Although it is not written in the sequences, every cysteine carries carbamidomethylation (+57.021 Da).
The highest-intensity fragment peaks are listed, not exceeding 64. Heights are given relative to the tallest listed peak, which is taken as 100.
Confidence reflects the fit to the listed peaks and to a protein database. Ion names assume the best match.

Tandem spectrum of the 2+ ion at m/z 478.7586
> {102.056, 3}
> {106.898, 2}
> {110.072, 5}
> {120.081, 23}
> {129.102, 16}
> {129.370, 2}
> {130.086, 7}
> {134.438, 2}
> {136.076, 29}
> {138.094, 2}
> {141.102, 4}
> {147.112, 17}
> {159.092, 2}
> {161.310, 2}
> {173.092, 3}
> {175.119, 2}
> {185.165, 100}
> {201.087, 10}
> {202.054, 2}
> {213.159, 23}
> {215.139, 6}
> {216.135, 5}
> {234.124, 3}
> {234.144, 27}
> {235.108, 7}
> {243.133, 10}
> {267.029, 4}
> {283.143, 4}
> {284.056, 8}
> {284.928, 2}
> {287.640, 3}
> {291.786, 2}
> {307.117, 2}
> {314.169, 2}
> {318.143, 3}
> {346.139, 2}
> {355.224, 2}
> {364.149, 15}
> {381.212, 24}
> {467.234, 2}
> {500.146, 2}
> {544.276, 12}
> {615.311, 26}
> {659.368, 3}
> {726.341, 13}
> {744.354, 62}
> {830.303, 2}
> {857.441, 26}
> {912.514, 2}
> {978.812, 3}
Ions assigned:
m/z 185.165: a2
m/z 744.354: y6
m/z 136.076: immonium Y
m/z 234.144: y2
m/z 615.311: y5
m/z 857.441: y7
m/z 381.212: y3
m/z 120.081: immonium F
m/z 213.159: b2
m/z 147.112: y1
m/z 129.102: y1-18
m/z 364.149: int EAY
m/z 726.341: y6-18
m/z 544.276: y4
m/z 201.087: int EA
m/z 243.133: int LE
m/z 130.086: y1-17
m/z 235.108: int AY
m/z 215.139: int LE-28
m/z 216.135: y2-18
m/z 102.056: immonium E
m/z 173.092: int EA-28
m/z 346.139: int EAY-18
m/z 314.169: int LEA
Possible sequences:
* VLEAYFSK, 0.99
Chemical formula: C46H69N9O13 | Calculated mass: 955.5015 Da | Precursor error: +1.2 ppm | Explained intensity: 87% | Species: Danio rerio | Order taken from the database: none

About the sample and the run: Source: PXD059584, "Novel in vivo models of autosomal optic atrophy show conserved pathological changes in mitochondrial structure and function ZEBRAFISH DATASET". Biological source: Danio rerio. Sample details: material: larval heads. The peptides come from proteins digested with trypsin. The instrument was Q Exactive. Note that fragments of known charge are reported as if singly charged.